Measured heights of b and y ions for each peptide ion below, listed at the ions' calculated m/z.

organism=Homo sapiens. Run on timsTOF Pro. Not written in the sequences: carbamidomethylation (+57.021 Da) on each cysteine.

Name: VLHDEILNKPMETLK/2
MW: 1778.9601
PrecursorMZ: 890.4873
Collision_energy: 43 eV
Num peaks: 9
465.246 999 b4
594.288 618 b5
621.328 218 y5
707.372 863 b6
718.380 463 y6
820.456 509 b7
960.518 518 y8
1073.602 999 y9
1186.686 572 y10

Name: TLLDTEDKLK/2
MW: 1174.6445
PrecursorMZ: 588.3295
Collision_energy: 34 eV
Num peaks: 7
260.197 269 y2
443.250 105 b4
632.361 164 y5
733.409 297 y6
848.436 273 y7
961.520 999 y8
1029.546 82 b9

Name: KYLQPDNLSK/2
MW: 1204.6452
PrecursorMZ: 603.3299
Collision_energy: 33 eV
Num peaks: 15
234.145 332 y2
292.166 389 b2
347.229 269 y3
405.250 353 b3
461.272 232 y4
533.308 561 b4
576.299 247 y5
673.352 999 y6
745.388 269 b6
801.410 389 y7
859.431 187 b7
914.494 350 y8
972.515 450 b8
1059.547 260 b9
1077.557 293 y9

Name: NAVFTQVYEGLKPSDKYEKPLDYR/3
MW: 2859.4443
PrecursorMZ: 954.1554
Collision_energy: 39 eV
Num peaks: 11
285.156 867 b3
338.182 635 y2
533.272 457 b5
663.346 681 y5
755.880 999 y12++
920.484 589 y7
1051.034 921 y17++
1099.560 883 b19++
1215.121 805 y20++
1262.142 658 b22++
1350.705 279 b12

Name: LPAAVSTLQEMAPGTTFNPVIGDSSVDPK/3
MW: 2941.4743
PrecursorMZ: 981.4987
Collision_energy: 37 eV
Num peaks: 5
804.373 746 y8
1010.552 999 b10
1113.579 827 y11
1141.592 758 b11
1331.157 758 y26++

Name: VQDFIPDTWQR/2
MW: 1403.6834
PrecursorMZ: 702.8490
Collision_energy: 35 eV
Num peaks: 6
343.161 380 b3
490.230 251 b4
802.384 999 y6
915.468 468 y7
1062.537 301 y8
1177.564 263 y9

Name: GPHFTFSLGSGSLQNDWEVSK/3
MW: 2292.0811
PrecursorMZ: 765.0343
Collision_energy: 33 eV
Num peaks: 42
234.145 255 y2
292.140 126 b3
333.213 348 y3
439.206 146 y7++
444.224 157 b8++
462.256 199 y4
503.235 188 y8++
516.251 290 b10++
540.257 295 b5
544.762 237 b11++
559.777 215 y9++
588.278 190 b12++
631.804 332 y11++
644.820 261 b13++
648.335 463 y5
675.320 199 y12++
687.325 155 b6
703.831 284 y13++
708.849 219 b14++
760.373 160 y14++
763.362 425 y6
765.870 252 b15++
774.357 676 b7
823.384 202 b16++
877.405 999 y7
877.423 202 y16++
887.441 272 b8
944.462 153 b9
980.945 155 b18++
1001.481 168 y18++
1005.464 408 y8
1030.479 177 b19++
1031.495 255 b10
1088.516 184 b11
1118.537 206 y20++
1118.548 100 y9
1175.548 115 b12
1205.580 93 y10
1262.601 20 y11
1288.632 53 b13
1349.633 193 y12
1406.655 153 y13